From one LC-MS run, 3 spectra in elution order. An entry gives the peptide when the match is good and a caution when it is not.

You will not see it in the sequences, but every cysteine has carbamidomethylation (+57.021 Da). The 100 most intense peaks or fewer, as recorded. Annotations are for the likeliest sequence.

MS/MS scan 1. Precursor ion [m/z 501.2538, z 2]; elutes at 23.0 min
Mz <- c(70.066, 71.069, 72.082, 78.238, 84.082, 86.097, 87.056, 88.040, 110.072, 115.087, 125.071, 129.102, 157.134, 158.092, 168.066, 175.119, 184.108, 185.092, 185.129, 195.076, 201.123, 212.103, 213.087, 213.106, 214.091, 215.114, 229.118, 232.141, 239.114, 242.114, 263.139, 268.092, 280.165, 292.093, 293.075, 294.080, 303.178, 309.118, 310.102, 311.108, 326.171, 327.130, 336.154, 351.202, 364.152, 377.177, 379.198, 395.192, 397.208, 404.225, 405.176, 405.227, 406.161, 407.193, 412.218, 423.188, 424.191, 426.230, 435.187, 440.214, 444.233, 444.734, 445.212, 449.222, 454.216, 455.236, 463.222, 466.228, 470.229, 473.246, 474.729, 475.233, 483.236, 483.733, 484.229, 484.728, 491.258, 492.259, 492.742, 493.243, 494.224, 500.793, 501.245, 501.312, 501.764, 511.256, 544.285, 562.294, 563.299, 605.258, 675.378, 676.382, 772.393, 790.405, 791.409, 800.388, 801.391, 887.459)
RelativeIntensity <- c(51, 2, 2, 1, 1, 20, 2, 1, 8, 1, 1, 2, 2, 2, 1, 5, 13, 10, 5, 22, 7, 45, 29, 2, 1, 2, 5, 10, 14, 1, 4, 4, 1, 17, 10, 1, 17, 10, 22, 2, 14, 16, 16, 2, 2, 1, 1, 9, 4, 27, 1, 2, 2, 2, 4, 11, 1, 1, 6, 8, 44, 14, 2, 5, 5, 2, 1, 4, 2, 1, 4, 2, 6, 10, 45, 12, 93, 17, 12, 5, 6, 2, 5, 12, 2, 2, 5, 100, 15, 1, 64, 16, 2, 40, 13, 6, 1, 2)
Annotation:
m/z 70.066: immonium P
m/z 71.069: immonium P iso1
m/z 86.097: immonium L/I
m/z 87.056: a1
m/z 158.092: y1-NH3
m/z 175.119: y1
m/z 184.108: a2
m/z 195.076: b2-NH3
m/z 212.103: b2
m/z 213.106: b2 iso1
m/z 215.114: y2-NH3
m/z 232.141: y2
m/z 303.178: y3
m/z 444.233: y9^2
m/z 444.734: y9^2 iso1
m/z 492.742: p-NH3^2
m/z 493.243: p-NH3^2 iso1
m/z 772.393: y8-H2O
m/z 790.405: y8
m/z 791.409: y8 iso1
m/z 887.459: y9
Interpretation: NPELASSAGR [0.55]

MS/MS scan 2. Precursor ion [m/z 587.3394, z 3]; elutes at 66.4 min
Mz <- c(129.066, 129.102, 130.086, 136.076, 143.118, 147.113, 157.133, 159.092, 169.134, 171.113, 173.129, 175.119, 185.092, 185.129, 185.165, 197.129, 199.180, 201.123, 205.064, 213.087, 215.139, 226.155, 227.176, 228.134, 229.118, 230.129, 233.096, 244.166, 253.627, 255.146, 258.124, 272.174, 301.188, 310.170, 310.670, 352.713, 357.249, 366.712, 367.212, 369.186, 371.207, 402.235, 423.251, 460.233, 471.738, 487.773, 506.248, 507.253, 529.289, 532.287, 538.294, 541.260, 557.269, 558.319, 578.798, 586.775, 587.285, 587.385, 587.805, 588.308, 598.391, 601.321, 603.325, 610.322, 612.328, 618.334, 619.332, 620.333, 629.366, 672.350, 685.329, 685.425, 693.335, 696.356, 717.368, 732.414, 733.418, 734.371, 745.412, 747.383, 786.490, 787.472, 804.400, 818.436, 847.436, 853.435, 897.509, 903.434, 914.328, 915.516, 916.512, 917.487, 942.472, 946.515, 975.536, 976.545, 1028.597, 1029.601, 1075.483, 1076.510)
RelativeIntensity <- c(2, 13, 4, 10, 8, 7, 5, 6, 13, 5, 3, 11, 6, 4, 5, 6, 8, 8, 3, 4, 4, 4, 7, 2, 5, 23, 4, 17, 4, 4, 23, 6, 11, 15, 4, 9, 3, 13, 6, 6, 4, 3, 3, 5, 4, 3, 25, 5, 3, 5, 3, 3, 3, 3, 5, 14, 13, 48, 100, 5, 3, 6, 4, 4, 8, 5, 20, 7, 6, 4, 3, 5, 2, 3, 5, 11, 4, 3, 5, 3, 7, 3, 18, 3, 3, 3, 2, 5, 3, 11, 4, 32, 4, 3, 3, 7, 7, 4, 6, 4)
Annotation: none
Interpretation: not identified

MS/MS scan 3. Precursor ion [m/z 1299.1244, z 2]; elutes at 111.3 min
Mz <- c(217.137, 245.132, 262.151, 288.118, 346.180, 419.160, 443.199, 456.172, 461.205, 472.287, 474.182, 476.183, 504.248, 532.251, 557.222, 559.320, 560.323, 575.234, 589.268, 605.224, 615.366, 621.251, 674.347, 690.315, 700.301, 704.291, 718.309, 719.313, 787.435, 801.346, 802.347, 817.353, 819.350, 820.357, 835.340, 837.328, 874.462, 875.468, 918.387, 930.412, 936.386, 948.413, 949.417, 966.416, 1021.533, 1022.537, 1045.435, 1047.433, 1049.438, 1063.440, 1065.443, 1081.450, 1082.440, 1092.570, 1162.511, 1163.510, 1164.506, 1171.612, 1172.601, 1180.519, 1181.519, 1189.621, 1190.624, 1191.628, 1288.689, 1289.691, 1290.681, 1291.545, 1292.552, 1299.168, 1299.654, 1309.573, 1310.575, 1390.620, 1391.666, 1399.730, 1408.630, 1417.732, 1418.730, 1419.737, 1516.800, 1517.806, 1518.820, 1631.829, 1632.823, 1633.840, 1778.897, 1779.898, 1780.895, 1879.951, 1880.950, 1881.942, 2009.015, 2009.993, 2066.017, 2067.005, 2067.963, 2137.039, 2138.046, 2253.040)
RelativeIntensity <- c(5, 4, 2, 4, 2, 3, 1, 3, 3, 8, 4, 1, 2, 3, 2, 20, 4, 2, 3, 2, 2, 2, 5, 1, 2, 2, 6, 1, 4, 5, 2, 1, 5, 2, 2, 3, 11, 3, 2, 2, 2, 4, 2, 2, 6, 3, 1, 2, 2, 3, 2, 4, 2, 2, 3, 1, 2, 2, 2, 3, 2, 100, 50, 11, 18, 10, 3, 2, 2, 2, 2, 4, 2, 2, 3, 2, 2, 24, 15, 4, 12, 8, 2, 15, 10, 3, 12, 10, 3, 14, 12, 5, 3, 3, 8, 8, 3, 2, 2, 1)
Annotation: none
Interpretation: unidentified

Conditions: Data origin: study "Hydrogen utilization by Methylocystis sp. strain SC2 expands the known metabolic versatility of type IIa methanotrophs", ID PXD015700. organism=Methylocystis hydrogenophila. Sample conditions: strain: SC2; material: cells. The protease here was trypsin. Acquisition was done on Q Exactive.